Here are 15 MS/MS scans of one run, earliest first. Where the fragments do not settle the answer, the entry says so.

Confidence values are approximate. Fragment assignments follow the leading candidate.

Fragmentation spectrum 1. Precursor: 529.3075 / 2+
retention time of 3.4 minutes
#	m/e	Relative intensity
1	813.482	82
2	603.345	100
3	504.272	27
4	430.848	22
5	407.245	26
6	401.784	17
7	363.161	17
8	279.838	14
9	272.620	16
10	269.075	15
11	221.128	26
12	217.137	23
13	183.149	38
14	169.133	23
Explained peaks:
407.245,y7^2
504.272,y4
603.345,y5
813.482,y7
Top hit: KDPIVITDR as its M+1 isotope - 0.80

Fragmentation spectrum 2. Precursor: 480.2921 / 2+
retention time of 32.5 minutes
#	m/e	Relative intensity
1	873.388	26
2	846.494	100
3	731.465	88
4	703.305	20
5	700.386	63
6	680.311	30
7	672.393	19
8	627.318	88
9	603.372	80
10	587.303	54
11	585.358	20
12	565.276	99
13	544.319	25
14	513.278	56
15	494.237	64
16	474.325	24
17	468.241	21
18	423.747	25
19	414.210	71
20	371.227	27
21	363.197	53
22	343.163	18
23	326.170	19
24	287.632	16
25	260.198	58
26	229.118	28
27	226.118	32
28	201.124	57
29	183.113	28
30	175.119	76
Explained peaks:
201.124,a2
229.118,b2
260.198,y2
423.747,y7^2
468.241,b4-18
474.325,y4
585.358,y5-18
587.303,b5
603.372,y5
672.393,a6
700.386,b6
731.465,y6
846.494,y7
Top hit: LN(deam)KETLLK - 0.99

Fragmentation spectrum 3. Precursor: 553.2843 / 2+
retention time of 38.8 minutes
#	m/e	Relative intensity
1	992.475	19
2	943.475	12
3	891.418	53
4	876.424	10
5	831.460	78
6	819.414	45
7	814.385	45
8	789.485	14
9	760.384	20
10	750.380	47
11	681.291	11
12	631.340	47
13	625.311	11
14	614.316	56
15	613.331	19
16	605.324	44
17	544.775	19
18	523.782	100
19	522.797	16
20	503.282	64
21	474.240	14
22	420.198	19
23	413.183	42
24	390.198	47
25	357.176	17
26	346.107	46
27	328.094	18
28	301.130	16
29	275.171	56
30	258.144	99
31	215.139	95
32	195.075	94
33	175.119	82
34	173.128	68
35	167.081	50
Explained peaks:
215.139,b2
357.176,internal N(deam)QI
503.282,y4
614.316,y5-17
631.340,y5
760.384,y6
891.418,y7
992.475,y8
Top hit: ITMEQN(deam)QIK - 0.70; or ITMEQNQ(deam)IK - 0.25

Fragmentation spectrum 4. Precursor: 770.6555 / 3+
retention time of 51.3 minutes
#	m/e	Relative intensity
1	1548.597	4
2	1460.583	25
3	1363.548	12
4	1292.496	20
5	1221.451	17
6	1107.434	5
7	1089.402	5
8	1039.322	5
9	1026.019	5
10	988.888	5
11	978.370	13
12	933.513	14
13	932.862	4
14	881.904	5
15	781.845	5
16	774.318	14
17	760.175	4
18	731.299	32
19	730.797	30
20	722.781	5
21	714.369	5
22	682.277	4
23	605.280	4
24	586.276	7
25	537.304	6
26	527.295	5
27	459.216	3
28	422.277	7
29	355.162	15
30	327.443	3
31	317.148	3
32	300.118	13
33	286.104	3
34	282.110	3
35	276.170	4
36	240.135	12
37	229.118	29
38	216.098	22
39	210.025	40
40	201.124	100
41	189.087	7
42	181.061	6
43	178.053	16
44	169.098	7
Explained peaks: no assignments
Top hit: not identified

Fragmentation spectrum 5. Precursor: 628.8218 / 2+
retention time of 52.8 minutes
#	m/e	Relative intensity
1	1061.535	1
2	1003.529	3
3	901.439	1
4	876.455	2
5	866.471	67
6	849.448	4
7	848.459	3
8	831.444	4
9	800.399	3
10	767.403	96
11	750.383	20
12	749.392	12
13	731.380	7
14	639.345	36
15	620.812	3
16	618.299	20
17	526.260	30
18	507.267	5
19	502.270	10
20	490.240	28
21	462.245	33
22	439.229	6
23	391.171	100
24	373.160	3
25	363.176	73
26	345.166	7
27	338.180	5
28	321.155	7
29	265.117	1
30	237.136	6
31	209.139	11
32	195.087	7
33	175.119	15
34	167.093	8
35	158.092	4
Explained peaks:
158.092,y1-17
167.093,internal GH-28
175.119,y1
195.087,internal GH
209.139,internal HV-28
237.136,internal HV
265.117,internal TY
321.155,y2-17
338.180,y2
363.176,a4
373.160,b4-18
391.171,b4
439.229,y3
462.245,a5
490.240,b5
502.270,y8^2
526.260,y4
618.299,b6
639.345,y5
731.380,b7
749.392,y6-18
750.383,y6-17
767.403,y6
800.399,b8-18
848.459,y7-18
849.448,y7-17
866.471,y7
1003.529,y8
Top hit: VN(-nh3)GHVQLSTYR - 0.70

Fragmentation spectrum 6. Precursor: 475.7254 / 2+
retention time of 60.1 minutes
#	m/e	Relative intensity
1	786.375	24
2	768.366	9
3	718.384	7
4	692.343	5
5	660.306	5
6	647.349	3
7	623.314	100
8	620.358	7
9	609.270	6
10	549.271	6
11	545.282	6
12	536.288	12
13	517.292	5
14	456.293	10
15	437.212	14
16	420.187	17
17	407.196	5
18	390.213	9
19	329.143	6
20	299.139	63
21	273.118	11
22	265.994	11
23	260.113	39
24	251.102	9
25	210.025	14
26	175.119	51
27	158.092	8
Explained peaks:
158.092,y1-17
175.119,y1
251.102,internal YS
273.118,y2-17
299.139,a2
420.187,y3-17
437.212,y3
536.288,y4
623.314,y5
660.306,b5
768.366,y6-18
786.375,y6
Top hit: YYSVFDR as its M+1 isotope - 0.99

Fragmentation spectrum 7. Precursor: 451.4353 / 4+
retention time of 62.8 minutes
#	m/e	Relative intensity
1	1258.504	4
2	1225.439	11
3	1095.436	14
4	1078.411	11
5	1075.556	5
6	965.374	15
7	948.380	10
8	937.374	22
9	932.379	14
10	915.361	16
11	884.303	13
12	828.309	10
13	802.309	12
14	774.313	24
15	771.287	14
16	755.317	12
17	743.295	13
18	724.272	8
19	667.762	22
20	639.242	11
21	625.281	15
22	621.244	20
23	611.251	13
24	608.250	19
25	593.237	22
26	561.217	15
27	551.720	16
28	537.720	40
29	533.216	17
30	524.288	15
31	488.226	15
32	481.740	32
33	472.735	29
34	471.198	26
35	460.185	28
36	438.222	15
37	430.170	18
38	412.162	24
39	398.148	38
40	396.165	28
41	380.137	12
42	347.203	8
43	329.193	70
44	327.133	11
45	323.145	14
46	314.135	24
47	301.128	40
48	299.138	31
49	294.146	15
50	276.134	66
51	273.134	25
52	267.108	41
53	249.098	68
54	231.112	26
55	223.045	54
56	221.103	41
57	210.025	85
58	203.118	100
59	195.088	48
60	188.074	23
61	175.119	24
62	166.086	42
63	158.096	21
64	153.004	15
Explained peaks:
166.086,y1
276.134,y2-18
294.146,y2
471.198,y4-17
488.226,y4
608.250,y5-17
621.244,y9-17^2
625.281,y5
755.317,y6-17
915.361,y7-17
932.379,y7
1078.411,y8-17
1095.436,y8
1258.504,y9
Top hit: FMEHYYC(cam)FHGHQF - 0.90
Cleavage: one end was not made by the enzyme

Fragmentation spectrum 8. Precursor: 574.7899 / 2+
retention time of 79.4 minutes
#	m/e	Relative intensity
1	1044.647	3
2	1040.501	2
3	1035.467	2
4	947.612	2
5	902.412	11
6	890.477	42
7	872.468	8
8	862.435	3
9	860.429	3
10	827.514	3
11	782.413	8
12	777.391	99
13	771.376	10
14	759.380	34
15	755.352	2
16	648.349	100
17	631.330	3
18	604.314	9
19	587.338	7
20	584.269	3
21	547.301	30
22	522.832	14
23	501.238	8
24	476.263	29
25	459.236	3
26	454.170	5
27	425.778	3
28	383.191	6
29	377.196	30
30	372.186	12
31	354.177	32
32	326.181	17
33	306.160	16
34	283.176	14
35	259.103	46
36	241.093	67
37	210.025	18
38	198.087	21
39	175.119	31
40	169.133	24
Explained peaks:
175.119,y1
241.093,b3-18
259.103,b3
306.160,y2
354.177,b4-18
372.186,b4
377.196,y3
459.236,y4-17
476.263,y4
547.301,y5
584.269,b6-18
648.349,y6
759.380,y7-18
777.391,y7
872.468,y8-18
890.477,y8
Top hit: (carb)-GGTLETAVAMR - 0.90

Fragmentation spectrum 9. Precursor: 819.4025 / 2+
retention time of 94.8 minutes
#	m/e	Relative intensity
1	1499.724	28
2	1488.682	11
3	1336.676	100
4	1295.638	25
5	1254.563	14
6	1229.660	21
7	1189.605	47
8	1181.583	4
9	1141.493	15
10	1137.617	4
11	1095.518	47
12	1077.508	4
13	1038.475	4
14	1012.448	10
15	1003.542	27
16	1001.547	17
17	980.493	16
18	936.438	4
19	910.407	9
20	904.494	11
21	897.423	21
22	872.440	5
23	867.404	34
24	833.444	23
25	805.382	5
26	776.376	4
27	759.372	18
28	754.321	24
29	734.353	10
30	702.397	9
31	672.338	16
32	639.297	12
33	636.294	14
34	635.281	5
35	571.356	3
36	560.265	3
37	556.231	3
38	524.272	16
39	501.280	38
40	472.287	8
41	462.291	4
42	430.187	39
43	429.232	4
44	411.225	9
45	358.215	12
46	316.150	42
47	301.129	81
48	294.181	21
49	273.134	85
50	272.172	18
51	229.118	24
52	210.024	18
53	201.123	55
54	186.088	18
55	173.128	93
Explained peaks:
272.172,y2
273.134,a2
301.129,b2
430.187,b3-18
472.287,y4
571.356,y5
702.397,y6
833.444,y7
1003.542,y9
1189.605,y11
1336.676,y12
1499.724,y13
Top hit: HYFGEGIMMVSIPR as its M+1 isotope - 0.99

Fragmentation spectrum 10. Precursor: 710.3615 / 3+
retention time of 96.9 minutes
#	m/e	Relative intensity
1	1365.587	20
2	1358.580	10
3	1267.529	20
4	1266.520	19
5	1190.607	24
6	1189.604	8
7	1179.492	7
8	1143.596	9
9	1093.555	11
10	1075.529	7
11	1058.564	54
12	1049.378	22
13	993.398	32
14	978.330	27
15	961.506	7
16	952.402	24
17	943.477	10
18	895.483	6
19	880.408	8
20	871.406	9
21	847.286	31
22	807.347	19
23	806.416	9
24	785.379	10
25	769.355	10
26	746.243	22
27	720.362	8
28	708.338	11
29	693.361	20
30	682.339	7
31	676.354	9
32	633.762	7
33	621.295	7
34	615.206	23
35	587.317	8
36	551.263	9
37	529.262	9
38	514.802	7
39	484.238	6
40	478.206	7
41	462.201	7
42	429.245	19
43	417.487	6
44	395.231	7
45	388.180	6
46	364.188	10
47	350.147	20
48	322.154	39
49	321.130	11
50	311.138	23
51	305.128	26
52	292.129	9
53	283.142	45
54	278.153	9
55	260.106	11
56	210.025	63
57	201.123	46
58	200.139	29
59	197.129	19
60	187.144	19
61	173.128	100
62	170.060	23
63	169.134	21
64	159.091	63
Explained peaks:
173.128,a2
201.123,b2
278.153,y2
364.188,b3
462.201,internal SDKM
621.295,y5
682.339,internal PLQVN(deam)E
720.362,y6
961.506,y8
1058.564,y9
1189.604,y10
Top hit: TVYFVSDKMPLQVN(deam)EVMK - 0.85

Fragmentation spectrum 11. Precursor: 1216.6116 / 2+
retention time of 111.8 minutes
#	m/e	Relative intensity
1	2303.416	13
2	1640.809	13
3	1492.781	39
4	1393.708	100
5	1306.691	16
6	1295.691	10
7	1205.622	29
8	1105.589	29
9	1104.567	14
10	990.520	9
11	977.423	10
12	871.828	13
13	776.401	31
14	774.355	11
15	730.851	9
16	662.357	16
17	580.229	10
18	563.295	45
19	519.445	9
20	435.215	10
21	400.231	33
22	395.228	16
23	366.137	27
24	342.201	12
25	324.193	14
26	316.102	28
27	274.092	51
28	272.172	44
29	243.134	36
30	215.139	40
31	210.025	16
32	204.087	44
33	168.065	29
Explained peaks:
215.139,a2
243.134,b2
272.172,y2
324.193,b3-18
342.201,b3
395.228,b4-18
400.231,y3
563.295,y4
662.357,y5
774.355,b7-18
776.401,y6
990.520,y8
1104.567,y9
1205.622,y10
1306.691,y11
1393.708,y12
1492.781,y13
Top hit: EIVAYDTFVSTTNTLNVYQPR as its M+1 isotope - 0.99

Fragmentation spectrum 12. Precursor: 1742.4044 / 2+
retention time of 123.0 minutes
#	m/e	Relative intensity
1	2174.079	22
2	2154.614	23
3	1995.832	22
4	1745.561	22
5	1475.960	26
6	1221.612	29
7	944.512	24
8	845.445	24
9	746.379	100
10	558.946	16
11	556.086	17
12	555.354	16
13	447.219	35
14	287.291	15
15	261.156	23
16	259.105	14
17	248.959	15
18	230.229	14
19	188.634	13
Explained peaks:
259.105,internal SGN
261.156,y2
447.219,y4
746.379,y6
845.445,y7
944.512,y8
1221.612,b12-18
2174.079,b22-17
Top hit: TTSSGNILQLSHPLNSEAPVGSYAIVVWIGENK as its M+2 isotope - 0.55

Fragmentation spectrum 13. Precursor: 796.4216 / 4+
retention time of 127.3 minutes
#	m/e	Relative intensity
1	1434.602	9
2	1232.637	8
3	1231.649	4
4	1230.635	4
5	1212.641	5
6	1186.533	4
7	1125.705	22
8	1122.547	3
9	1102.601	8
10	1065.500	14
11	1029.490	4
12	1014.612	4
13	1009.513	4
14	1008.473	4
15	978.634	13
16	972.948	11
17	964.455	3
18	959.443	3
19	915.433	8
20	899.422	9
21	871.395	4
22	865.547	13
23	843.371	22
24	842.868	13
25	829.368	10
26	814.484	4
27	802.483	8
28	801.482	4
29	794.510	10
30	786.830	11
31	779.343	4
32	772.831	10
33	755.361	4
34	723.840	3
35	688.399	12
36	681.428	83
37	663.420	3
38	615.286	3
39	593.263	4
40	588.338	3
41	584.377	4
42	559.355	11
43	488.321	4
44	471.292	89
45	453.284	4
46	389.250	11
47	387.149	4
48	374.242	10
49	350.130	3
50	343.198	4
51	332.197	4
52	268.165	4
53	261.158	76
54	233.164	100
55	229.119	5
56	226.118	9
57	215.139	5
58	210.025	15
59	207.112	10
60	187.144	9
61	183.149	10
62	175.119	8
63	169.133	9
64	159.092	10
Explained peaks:
233.164,a2
261.158,b2
268.165,internal PLG
332.197,internal FIA
374.242,b3
389.250,y8-17^2
471.292,y5
584.377,y6
681.428,y7
794.510,y8
865.547,y9
972.948,b17^2
978.634,y10
1029.490,b18^2
1125.705,y11
1212.641,y22^2
Top hit: LFLNAEATAAYHFNN(deam)EHIFIAIPLPLGGK - 0.40; or LFLNAEATAAYHFN(deam)NEHIFIAIPLPLGGK - 0.35; or LFLN(deam)AEATAAYHFNNEHIFIAIPLPLGGK - 0.05

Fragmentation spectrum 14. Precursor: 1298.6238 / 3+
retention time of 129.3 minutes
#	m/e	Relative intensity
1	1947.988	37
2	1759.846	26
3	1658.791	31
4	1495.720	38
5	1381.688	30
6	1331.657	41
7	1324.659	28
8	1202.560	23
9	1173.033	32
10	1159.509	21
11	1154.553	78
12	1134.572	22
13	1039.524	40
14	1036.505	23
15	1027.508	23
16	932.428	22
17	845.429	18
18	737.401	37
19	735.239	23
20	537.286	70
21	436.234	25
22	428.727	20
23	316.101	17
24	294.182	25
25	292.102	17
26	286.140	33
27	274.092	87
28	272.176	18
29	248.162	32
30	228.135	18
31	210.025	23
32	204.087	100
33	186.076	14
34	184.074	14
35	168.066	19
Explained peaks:
228.135,internal NI
248.162,y2
286.140,b3
436.234,y4
537.286,y5
737.401,y7
932.428,b10
1027.508,b11-18
1039.524,y11
1154.553,y12
1324.659,y14
1381.688,y15
1495.720,y16
1658.791,y17
Top hit: N(deam)GLVTSGTNSLQC(cam)SPLTFENIYNGGIDSSGASLTSTTK as its M+1 isotope - 0.90

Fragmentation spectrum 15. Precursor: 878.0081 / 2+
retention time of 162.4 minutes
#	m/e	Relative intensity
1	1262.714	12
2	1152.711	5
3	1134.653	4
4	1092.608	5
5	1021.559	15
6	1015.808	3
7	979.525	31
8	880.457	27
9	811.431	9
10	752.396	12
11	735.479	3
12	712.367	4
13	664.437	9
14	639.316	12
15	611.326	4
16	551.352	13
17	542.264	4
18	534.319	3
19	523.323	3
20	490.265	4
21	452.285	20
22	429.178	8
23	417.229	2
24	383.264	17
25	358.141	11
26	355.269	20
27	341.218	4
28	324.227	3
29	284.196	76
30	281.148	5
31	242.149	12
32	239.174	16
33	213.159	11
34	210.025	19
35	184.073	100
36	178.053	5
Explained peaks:
281.148,y2
284.196,b3
324.227,internal PLL
341.218,internal LQV
355.269,a4
358.141,internal PEM
383.264,b4
429.178,internal PEMA
452.285,internal PLLQ
551.352,internal PLLQV
639.316,internal PEMAPL
664.437,internal PLLQVL
811.431,b8
1021.559,b10
1134.653,b11
1262.714,b12
Top hit: LAVVPEMAPLLQVLVY - 0.90
Cleavage: one end was not made by the enzyme

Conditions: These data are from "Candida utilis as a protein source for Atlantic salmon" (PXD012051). Species sampled: Salmo salar. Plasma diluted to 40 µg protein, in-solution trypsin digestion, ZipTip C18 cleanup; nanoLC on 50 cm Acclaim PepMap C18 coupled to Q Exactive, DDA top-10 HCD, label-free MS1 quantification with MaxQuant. Sample details: material: blood plasma. Peptides were generated by digestion with trypsin. Mass spectrometer: Q Exactive.